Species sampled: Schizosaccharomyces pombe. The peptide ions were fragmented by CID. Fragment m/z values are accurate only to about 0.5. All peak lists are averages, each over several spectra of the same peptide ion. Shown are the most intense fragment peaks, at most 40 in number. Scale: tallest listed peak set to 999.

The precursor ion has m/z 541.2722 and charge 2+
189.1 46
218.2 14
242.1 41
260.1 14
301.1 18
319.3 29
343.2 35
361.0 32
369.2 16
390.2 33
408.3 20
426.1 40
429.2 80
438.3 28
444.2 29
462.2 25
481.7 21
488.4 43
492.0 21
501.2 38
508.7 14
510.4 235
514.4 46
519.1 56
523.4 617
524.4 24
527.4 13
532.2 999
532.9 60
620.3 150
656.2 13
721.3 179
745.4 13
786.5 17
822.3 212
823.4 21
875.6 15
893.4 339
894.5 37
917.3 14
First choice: TSATTTEATAK [99%]
Mods: none
From protein: Methionine aminopeptidase 2 (fma2, O60085)
Order taken from the database: T1-S2, A10-K11
Annotation:
ion	m/z
b2	189.1
y2	218.2
b3-H2O	242.1
b3	260.1
y3	319.3
b4-H2O	343.2
y4	390.2
b5-H2O	444.2
b5	462.2
y10-H2O++	481.7
y5-H2O	501.2
y5	519.1
p-H2O++	532.2
y6	620.3
y7	721.3
y8	822.3
y8 isotope	823.4
y9	893.4
y9 isotope	894.5